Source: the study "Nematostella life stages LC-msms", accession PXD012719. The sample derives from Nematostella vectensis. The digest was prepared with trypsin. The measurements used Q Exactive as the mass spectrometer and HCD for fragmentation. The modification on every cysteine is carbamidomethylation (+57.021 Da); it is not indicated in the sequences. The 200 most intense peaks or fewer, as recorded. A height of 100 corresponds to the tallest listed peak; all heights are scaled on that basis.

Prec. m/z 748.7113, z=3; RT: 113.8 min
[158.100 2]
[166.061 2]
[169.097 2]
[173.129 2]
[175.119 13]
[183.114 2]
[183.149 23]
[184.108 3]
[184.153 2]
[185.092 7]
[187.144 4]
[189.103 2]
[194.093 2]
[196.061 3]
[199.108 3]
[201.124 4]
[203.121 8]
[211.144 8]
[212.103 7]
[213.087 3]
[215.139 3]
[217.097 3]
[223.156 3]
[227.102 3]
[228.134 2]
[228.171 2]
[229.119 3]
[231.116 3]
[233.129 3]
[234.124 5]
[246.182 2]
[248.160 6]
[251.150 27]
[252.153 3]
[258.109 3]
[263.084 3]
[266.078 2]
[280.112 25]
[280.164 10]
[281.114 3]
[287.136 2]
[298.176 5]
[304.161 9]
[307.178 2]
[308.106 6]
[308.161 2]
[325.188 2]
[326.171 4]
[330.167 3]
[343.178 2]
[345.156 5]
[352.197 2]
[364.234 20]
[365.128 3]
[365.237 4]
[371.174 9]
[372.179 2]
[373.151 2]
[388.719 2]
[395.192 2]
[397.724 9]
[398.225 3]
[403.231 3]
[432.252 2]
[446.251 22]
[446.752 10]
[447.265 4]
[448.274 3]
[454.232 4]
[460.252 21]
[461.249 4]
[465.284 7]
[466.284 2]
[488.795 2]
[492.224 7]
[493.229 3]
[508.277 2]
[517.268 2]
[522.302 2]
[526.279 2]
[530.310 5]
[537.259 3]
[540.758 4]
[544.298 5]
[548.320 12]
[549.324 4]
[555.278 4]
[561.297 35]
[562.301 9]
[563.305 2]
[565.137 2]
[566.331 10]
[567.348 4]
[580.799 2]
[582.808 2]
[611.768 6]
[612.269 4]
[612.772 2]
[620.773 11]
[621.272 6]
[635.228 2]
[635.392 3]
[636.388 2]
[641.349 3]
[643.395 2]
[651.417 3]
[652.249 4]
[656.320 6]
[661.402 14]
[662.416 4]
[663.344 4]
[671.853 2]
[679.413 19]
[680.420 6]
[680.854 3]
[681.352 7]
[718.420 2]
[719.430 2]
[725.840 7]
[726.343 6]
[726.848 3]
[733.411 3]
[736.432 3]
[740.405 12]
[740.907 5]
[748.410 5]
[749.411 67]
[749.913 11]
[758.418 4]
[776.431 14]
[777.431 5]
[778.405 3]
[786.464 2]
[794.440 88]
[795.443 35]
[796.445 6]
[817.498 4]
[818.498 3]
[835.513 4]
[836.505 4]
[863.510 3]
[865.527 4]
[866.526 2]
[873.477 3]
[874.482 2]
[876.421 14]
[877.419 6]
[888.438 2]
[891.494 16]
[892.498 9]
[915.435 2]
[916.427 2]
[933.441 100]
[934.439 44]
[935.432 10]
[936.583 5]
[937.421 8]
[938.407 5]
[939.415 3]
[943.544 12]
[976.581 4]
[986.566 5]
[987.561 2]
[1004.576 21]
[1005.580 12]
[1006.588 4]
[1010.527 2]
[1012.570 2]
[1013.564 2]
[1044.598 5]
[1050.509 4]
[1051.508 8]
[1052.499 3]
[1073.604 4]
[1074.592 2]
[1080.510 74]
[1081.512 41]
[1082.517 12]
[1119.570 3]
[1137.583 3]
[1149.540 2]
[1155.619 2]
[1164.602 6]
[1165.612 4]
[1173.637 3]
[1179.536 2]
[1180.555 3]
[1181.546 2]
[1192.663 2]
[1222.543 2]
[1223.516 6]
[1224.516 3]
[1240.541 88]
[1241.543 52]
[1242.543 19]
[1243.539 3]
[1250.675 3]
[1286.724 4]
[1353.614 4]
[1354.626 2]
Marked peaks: 175.119 [y1 +R]; 304.161 [y2 +E]; 403.231 [y3 +V]; 460.252 [y4 +G]; 561.297 [y5 +T]; 876.421 [y8 +D[-18.0106]AF]; 933.441 [y9 +G]; 1080.510 [y10 +F]; 540.758 [y10++]; 1240.541 [y11 +C]; 620.773 [y11++]; 1353.614 [y12 +I]; 725.840 [y13++ +P]; 251.150 [b2 +LH]; 364.234 [b3 +L]; 465.284 [b4 +T]; 566.331 [b5 +T]; 679.413 [b6 +I]; 794.440 [b7 +D]; 397.724 [b7++]; 891.494 [b8 +P]; 446.251 [b8++]; 1004.576 [b9 +I]; 1164.602 [b10 +C]; 582.808 [b10++]; 287.136 [y2-NH3]; 915.435 [y9-H2O]; 1223.516 [y11-NH3]; 611.768 [y11-H2O++]; 548.320 [b5-H2O]; 661.402 [b6-H2O]; 776.431 [b7-H2O]; 388.719 [b7-H2O++]; 873.477 [b8-H2O]; 986.566 [b9-H2O]; 223.156 [a2]; 651.417 [a6]; 976.581 [a9]; 183.149 [internal PI-CO]; 185.092 [internal DP-CO]; 187.144 [internal LT-CO]; 201.124 [internal ID-CO]; 211.144 [internal PI]; 213.087 [internal DP]; 215.139 [internal LT]; 229.119 [internal ID]; 280.112 [internal CF-CO]; 308.106 [internal CF]; 326.171 [internal IDP]; 330.167 [internal TID]; 352.197 [internal HLT]; 365.128 [internal CFG]; 371.174 [internal PIC]; 373.151 [internal FGD[-18.0106]A]; 184.153 [internal PI-CO M+1]; 252.153 [b2 M+1]; 281.114 [internal CF-CO M+1]; 365.237 [b3 M+1]; 372.179 [internal PIC M+1]; 398.225 [b7++ M+1]; 446.752 [b8++ M+1]; 466.284 [b4 M+1]; 549.324 [b5-H2O M+1]; 562.301 [y5 M+1]; 563.305 [y5 M+2]; 612.269 [y11-H2O++ M+1]; 612.772 [y11-H2O++ M+2]; 621.272 [y11++ M+1]; 680.420 [b6 M+1]; 726.343 [y13++ M+1]; 726.848 [y13++ M+2]; 777.431 [b7-H2O M+1]; 795.443 [b7 M+1]; 796.445 [b7 M+2]; 874.482 [b8-H2O M+1]; 877.419 [y8 M+1]; 892.498 [b8 M+1]; 934.439 [y9 M+1]; 987.561 [b9-H2O M+1]; 1005.580 [b9 M+1]; 1006.588 [b9 M+2]; 1081.512 [y10 M+1]; 1082.517 [y10 M+2]; 1165.612 [b10 M+1]; 1224.516 [y11-NH3 M+1]; 1241.543 [y11 M+1]; 1242.543 [y11 M+2]; 1243.539 [y11 M+3]; 1354.626 [y12 M+1]
Match: LHLTTIDPICFGD[-18.0106]AFTGVER
Confidence: 85%
Modifications: dehydration on D13 | Chemical formula: C101H154N26O30S | Precursor mass error: +3.4 ppm | Explained intensity: 71% | Protein's organism: Nematostella vectensis